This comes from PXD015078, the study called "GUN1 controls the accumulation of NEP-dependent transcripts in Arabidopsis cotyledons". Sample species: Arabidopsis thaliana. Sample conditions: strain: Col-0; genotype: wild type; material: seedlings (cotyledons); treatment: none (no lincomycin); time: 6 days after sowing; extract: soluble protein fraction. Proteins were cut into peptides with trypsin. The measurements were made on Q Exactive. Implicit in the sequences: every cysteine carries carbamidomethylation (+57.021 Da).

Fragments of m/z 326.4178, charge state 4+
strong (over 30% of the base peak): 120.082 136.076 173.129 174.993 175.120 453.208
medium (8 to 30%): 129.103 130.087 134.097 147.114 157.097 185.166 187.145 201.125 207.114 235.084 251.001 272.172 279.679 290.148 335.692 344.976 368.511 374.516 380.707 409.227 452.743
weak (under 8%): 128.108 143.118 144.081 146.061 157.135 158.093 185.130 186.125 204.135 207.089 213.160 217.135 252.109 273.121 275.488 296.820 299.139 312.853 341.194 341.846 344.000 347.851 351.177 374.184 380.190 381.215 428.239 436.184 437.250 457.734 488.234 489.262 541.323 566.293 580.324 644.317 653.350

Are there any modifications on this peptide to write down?
Nope.

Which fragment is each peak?
120.082 = imm(F) | 158.093 = y1-NH3 | 175.120 = y1 | 272.172 = y2 | 335.692 = y6^2 | 347.851 = y9^3 | 409.227 = y7^2 | 452.743 = y8^2 | 653.350 = y6-NH3

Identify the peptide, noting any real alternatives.
1. FNHSFGNARPR (confidence 0.99)

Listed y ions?
y1, y2, y6, y7, y8 and y9.

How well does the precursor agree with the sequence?
Theory gives m/z 326.4167; the error is then +3.3 ppm.

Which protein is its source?
Small ribosomal subunit protein bTHXc (RPS31, O80439), residues 68 to 78 (other genes whose proteins hold it: 2).

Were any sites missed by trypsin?
No.